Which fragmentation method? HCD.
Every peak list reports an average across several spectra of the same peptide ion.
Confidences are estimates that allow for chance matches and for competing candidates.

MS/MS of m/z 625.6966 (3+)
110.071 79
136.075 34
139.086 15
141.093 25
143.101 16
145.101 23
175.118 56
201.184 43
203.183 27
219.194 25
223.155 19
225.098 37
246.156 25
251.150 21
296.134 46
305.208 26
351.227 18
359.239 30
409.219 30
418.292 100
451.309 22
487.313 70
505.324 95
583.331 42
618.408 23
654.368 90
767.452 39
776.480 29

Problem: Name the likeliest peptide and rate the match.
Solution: {"(itraq8)-ISITGAGGFIASHIAR": 0.99}

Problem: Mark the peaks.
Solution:
Imm-H: 110.07
y1: 175.12
int(HI-CO): 223.16
int(SH): 225.10
y2: 246.16
int(HI): 251.15
int(ASH): 296.13
tag ion: 305.21
y3: 359.24
int(IASH): 409.22
b1: 418.29
b2-H2O: 487.31
b2: 505.32
y5: 583.33
b3: 618.41
y6: 654.37
y7: 767.45
b5: 776.48

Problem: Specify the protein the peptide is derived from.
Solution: GDP-mannose 3,5-epimerase (At5g28840, Q93VR3), residues 30 to 45.

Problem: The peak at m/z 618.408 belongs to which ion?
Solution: Peak m/z 618.408 -> b3: the first 3 residues (ISI), charge 1+.